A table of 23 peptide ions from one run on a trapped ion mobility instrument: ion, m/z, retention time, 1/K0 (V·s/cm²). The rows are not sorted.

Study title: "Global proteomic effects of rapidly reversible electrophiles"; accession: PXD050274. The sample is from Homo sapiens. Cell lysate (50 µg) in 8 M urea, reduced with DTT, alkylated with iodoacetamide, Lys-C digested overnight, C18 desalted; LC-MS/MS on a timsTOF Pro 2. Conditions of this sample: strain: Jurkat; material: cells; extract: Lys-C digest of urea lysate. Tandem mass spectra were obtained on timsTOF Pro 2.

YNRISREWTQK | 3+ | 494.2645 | 18.2 min | 0.782
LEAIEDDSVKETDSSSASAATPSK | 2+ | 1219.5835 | 22.8 min | 1.252
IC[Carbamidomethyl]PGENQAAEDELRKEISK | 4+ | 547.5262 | 27.2 min | 0.804
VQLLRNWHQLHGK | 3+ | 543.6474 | 23.5 min | 0.805
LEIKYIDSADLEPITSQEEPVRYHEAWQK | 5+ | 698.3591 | 35.5 min | 0.976
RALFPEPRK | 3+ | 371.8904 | 19.6 min | 0.715
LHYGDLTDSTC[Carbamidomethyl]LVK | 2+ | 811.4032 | 29.7 min | 1.063
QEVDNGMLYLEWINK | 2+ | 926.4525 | 42.1 min | 1.237
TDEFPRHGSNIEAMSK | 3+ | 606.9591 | 21.2 min | 0.861
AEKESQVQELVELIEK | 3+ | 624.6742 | 42.1 min | 0.868
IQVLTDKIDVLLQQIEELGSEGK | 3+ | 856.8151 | 54.0 min | 0.992
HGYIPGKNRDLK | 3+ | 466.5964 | 14.6 min | 0.786
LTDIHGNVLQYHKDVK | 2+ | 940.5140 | 22.1 min | 1.136
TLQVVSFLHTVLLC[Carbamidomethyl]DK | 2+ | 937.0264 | 47.9 min | 1.202
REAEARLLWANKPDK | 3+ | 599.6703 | 22.1 min | 0.893
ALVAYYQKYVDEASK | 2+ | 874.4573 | 32.3 min | 1.133
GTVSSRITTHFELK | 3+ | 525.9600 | 25.7 min | 0.832
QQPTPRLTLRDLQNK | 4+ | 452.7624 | 25.5 min | 0.785
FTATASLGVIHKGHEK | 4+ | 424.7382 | 21.3 min | 0.738
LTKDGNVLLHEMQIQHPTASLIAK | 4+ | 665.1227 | 32.6 min | 0.984
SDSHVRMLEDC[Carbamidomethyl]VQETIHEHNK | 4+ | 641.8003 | 29.6 min | 0.832
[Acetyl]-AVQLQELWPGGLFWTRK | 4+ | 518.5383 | 37.2 min | 0.790
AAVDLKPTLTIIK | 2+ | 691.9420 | 33.3 min | 1.036